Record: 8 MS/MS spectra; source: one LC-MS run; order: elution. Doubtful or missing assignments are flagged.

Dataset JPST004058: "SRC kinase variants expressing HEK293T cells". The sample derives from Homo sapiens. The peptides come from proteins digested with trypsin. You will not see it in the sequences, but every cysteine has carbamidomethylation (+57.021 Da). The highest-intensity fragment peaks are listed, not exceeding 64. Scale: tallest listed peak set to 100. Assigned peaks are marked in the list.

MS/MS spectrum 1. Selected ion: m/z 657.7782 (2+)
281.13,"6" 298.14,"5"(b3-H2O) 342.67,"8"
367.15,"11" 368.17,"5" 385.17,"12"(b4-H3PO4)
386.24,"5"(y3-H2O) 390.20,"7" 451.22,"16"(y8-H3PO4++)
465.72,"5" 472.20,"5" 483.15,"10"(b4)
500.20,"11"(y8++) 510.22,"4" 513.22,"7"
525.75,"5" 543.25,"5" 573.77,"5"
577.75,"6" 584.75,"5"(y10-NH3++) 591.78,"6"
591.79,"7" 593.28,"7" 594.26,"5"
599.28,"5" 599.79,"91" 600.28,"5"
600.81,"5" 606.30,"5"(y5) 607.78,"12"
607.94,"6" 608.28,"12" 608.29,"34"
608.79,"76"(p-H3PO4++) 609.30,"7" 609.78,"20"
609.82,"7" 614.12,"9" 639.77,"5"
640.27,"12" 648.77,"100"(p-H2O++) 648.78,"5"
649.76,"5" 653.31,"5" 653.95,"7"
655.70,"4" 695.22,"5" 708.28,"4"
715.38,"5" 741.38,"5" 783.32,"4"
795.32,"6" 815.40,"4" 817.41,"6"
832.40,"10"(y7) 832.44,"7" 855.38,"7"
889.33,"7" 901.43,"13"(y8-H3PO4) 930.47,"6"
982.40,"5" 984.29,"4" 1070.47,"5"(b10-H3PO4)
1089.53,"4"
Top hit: ESVS[Phospho]PEDSEKK, highly likely
Formula: C50H84N13O26P
Error: +2.3 ppm

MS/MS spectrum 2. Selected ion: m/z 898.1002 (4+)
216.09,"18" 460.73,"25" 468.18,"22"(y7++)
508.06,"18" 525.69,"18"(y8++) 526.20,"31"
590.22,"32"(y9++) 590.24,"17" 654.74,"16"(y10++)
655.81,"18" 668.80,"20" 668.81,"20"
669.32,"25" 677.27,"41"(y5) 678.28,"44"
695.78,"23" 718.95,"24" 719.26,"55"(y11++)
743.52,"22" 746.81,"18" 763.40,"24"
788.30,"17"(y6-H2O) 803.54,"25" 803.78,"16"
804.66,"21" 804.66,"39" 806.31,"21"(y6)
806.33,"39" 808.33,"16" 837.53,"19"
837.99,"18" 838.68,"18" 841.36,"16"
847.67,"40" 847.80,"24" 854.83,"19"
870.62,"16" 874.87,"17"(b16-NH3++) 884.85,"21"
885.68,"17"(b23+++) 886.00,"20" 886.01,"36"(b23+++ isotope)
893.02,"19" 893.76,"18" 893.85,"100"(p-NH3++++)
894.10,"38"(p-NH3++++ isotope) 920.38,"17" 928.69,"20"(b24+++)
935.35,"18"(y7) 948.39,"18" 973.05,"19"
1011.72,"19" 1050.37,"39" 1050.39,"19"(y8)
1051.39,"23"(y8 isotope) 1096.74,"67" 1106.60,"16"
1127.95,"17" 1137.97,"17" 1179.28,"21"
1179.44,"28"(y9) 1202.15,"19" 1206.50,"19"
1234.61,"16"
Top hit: MHNLHGTKPPPS[Phospho]EGSDEEEEEEDEEDEEER, less likely or MHNLHGTKPPPSEGS[Phospho]DEEEEEEDEEDEEER, less likely or MHNLHGT[Phospho]KPPPSEGSDEEEEEEDEEDEEER, less likely
Same sequence; the site is what is uncertain.

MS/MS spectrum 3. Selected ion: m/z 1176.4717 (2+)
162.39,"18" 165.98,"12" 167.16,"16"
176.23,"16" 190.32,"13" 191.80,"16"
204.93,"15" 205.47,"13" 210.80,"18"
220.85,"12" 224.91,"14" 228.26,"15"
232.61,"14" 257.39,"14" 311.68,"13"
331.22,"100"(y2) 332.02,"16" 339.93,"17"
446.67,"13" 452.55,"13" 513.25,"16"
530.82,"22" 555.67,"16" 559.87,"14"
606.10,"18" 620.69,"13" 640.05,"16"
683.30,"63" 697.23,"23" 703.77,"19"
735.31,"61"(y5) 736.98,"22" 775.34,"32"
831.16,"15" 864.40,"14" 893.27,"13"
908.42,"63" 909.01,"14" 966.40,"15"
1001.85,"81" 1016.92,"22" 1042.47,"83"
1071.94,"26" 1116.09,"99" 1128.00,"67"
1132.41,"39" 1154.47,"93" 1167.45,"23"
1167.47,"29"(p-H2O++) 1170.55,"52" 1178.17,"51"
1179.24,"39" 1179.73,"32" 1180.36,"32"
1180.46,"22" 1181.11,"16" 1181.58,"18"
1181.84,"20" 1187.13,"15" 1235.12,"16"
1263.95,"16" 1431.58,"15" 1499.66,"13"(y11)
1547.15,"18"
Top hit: T[Phospho]TSSANNPNLMYQDECDRR, less likely or TTSSANNPNLMY[Phospho]QDECDRR, less likely or TTSS[Phospho]ANNPNLMYQDECDRR, less likely or TTS[Phospho]SANNPNLMYQDECDRR, less likely
Same sequence; the site is what is uncertain.

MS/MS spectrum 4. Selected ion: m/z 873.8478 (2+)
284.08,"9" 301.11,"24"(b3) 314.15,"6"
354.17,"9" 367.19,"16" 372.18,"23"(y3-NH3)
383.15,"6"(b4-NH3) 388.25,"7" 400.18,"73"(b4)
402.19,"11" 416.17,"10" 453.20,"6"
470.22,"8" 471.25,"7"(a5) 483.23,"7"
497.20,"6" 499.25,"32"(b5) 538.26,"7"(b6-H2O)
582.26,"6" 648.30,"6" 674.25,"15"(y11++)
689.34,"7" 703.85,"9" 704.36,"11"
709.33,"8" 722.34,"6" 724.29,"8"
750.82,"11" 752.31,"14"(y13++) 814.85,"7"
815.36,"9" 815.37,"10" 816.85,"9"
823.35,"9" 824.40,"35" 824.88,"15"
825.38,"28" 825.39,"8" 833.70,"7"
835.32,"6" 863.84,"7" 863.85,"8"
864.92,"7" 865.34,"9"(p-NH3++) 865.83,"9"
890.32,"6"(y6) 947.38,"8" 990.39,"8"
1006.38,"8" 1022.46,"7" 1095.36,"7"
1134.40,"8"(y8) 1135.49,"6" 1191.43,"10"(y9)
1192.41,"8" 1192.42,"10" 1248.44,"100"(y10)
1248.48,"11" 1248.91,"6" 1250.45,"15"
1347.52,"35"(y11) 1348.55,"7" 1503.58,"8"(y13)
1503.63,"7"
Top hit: NEGVVGGEDY[Phospho]EEVDR, almost certain
Formula: C68H104N19O33P
Error: +1.7 ppm
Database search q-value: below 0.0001

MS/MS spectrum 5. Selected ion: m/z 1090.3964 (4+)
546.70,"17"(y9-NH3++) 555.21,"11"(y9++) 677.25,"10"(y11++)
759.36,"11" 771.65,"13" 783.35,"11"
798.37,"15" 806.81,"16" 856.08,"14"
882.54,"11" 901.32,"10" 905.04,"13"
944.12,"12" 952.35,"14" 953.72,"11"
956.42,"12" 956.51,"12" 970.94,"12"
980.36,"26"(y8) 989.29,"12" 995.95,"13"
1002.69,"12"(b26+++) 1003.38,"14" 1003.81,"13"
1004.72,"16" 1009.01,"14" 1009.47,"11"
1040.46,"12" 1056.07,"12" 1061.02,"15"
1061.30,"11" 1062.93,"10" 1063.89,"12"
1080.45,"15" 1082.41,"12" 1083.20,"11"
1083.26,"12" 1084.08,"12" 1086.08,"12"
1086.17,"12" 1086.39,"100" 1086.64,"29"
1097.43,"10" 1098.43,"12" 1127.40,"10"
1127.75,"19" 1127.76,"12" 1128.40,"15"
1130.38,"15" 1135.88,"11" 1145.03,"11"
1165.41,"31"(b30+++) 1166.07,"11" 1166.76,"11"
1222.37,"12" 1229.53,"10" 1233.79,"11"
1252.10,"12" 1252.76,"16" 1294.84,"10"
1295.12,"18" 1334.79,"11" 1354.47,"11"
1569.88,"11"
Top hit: KDDSQS[Phospho]LADDSGKEEEDAECIDDDEEDEEDEEEDSEK, less likely or KDDS[Phospho]QSLADDSGKEEEDAECIDDDEEDEEDEEEDSEK, less likely or KDDSQSLADDS[Phospho]GKEEEDAECIDDDEEDEEDEEEDSEK, less likely
Same sequence; the site is what is uncertain.

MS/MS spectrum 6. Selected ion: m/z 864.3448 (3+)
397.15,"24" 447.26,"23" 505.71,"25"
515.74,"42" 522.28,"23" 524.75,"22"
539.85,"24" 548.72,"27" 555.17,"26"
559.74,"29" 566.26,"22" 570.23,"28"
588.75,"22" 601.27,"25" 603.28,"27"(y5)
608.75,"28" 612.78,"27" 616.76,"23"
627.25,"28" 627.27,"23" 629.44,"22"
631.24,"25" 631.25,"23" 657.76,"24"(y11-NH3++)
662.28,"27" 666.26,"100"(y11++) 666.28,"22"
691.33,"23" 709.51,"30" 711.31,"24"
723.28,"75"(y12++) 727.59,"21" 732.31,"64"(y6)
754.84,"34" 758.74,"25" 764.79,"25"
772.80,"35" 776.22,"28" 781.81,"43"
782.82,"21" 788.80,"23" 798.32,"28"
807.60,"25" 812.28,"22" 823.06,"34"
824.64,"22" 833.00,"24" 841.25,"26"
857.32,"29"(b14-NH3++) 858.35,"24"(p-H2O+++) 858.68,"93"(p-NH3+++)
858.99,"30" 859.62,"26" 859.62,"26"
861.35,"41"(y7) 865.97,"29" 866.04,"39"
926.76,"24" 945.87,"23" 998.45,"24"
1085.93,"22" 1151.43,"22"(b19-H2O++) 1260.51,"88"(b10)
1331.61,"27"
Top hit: RVSVCAETY[Phospho]NPDEEEEDTDPR, more likely than not or RVSVCAET[Phospho]YNPDEEEEDTDPR, less likely or RVS[Phospho]VCAETYNPDEEEEDTDPR, less likely
Same sequence; the site is what is uncertain.

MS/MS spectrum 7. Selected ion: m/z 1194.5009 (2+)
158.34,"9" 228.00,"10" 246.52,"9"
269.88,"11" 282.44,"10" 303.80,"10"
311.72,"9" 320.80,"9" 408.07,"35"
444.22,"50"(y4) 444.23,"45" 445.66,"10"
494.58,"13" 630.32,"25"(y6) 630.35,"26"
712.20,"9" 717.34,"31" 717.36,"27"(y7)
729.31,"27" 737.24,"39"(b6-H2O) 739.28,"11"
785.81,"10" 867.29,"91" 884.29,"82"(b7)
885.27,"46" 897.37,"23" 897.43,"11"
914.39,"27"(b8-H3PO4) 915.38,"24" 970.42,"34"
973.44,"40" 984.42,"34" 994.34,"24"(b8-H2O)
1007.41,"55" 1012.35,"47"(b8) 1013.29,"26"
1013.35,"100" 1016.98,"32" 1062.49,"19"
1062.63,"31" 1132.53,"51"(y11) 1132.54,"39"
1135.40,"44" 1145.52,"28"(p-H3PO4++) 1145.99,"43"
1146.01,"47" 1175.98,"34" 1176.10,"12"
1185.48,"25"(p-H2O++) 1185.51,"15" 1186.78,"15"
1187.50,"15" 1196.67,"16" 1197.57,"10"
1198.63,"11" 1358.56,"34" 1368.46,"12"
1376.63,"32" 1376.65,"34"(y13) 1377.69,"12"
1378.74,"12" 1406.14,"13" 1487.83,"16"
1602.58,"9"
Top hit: EESS[Phospho]ELEQPFAQDTSSVGPDR, about even or EES[Phospho]SELEQPFAQDTSSVGPDR, less likely
Same sequence; the site is what is uncertain.

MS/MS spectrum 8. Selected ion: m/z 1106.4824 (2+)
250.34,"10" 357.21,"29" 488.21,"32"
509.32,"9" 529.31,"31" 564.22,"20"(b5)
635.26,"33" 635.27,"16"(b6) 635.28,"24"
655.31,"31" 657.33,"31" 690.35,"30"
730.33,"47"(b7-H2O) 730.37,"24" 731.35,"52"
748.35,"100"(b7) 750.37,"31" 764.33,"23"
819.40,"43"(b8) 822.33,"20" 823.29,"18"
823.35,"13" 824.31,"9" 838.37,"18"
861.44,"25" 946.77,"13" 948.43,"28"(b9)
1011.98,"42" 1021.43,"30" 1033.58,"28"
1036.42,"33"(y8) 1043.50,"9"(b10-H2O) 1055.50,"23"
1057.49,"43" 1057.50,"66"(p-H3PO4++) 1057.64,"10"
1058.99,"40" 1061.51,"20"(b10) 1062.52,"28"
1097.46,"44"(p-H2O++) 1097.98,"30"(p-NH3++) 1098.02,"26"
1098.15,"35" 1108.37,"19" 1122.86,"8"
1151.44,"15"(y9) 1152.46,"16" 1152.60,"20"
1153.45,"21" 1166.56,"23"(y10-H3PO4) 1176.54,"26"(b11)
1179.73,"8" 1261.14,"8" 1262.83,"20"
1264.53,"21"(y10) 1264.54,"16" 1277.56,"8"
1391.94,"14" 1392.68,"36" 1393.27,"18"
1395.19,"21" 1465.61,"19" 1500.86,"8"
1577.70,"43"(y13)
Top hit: TAFDEAIAELDTLSEES[Phospho]YK, about even or TAFDEAIAELDTLSEESY[Phospho]K, less likely or TAFDEAIAELDTLS[Phospho]EESYK, less likely
Same sequence; the site is what is uncertain.